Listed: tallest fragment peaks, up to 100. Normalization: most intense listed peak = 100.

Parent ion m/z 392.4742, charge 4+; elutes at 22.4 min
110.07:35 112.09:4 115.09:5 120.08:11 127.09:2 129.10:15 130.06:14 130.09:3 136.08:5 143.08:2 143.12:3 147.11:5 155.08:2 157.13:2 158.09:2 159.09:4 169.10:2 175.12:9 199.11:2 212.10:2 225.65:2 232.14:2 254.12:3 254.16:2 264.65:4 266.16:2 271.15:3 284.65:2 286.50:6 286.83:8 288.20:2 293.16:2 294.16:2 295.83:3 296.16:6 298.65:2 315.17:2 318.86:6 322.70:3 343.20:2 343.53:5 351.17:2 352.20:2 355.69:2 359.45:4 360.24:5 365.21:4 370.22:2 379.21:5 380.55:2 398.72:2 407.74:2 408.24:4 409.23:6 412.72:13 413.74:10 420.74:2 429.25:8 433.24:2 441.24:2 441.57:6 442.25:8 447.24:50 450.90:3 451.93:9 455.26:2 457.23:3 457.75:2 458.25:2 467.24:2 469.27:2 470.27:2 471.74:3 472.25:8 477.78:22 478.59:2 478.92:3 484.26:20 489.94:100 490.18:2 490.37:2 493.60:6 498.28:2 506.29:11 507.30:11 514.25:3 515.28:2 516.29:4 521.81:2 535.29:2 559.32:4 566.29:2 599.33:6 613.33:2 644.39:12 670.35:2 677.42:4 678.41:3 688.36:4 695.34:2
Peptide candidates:
1. VNRWGPGRPPFRK | 0.99
Mods: none
Chemical formula: C72H111N25O15
Explained intensity: 37%
Bond coverage: 8 of 12
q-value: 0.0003
Marked peaks: [(147.11, "y1"), (644.39, "y5"), (322.70, "y5^2+"), (477.78, "y8^2+"), (318.86, "y8^3+"), (506.29, "y9^2+"), (599.33, "y10^2+"), (451.93, "y11^3+"), (489.94, "y12^3+"), (370.22, "b3"), (355.69, "b6^2+"), (129.10, "y1-18"), (130.09, "y1-17"), (469.27, "y8-17^2+"), (298.65, "b5-17^2+"), (212.10, "internal GPG"), (457.23, "internal NRW"), (498.28, "internal RPPF"), (514.25, "internal NRWG"), (112.09, "immonium R-17"), (120.08, "immonium F"), (159.09, "immonium W")]

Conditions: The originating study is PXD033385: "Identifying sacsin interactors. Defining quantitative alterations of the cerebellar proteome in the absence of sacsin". Species listed for the study: Homo sapiens and Mus musculus. The sample: strain: C57BL/6; material: cerebellum; genotype: wild type; extract: whole tissue lysate (8 M urea); method: Orbitrap Exploris 480. The protease here was trypsin. Fragment ions were generated by HCD.